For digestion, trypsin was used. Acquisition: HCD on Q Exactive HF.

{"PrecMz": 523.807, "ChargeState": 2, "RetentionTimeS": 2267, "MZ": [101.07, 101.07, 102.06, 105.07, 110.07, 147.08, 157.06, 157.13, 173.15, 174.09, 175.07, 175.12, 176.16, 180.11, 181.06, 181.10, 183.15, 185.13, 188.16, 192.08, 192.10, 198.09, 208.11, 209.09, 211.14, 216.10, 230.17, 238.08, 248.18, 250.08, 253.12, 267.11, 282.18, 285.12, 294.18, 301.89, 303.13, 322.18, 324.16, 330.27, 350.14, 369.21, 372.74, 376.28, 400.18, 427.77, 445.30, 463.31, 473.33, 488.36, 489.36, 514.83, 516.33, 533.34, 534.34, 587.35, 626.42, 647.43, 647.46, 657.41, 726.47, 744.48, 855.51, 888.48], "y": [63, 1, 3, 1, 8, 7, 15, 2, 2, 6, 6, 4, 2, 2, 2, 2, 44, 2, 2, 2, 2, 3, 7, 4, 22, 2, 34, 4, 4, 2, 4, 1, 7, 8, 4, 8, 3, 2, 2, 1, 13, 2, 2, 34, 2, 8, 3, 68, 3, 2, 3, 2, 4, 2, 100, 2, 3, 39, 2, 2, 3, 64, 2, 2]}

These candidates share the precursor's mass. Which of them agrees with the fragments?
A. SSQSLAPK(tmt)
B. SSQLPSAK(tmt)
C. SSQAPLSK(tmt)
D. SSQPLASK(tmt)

Option D. Ion matches (b and y): 6 for A, 6 for B, 6 for C and 9 for D.

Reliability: near certain, 99%
Labelled peaks:
376.28	y1
463.31	y2
534.34	y3
647.43	y4
744.48	y5
372.74	y5^2
175.07	b2
303.13	b3
400.18	b4
445.30	y2-18
516.33	y3-18
726.47	y5-18
855.51	y6-17
427.77	y6-18^2
157.06	b2-18
285.12	b3-18
147.08	a2
157.13	LA-28 internal
183.15	PL-28 internal
185.13	LA internal
198.09	SQ-18 internal
211.14	PL internal
216.10	SQ internal
282.18	PLA internal
369.21	PLAS internal
101.07	immonium Q
230.17	tag ion